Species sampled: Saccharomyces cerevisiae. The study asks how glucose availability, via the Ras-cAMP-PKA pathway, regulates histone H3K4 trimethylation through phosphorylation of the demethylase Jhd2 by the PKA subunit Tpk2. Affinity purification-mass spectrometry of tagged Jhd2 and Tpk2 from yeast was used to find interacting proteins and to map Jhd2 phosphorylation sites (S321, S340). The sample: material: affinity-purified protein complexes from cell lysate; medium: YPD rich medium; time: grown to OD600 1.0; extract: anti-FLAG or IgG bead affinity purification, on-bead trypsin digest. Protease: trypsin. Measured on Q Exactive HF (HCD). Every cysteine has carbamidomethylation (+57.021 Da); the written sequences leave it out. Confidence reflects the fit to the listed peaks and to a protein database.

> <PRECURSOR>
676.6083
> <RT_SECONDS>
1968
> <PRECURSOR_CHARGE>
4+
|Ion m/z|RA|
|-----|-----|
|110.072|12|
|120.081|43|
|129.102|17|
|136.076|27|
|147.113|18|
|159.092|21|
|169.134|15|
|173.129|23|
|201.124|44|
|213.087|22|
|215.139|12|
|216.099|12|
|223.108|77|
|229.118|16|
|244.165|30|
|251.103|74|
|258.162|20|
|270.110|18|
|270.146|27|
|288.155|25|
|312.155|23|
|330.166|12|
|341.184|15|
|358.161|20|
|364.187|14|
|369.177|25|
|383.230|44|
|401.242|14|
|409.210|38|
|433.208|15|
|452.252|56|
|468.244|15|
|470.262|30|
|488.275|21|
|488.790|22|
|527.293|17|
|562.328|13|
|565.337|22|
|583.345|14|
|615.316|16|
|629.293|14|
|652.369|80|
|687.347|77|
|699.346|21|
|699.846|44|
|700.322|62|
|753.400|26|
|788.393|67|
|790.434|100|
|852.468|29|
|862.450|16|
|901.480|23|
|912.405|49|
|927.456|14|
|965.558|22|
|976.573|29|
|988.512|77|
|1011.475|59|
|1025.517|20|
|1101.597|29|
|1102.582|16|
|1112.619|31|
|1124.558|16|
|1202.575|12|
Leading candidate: KGEADQAPDVIPGDVVFIVSERPHK
ID confidence: 0.90
Modified residues: none | Theoretical neutral mass: 2702.4028 Da | Mass error: +0.5 ppm | Share of listed intensity explained: 32% | Protein: Mitochondrial protein import protein MAS5 (YDJ1, P25491) | Residues: 233-257 | Protein's organism: Saccharomyces cerevisiae | Measured neutral mass: 2702.404 Da | Specificity: one end was not made by the enzyme
Fragment matches: imm. H (110.072), imm. F (120.081), y1-H2O (129.102), y1 (147.113), internal PGD (270.110), internal PDV (312.155), b4-NH3 (369.177), internal PGDVV (468.244), y14³⁺ (527.293), internal PGDVVF (615.316), b6 (629.293), b7 (700.322), y6 (753.400), y14²⁺ (790.434), y7 (852.468), b9 (912.405), y8 (965.558), b10 (1011.475), y9 (1112.619), b11 (1124.558)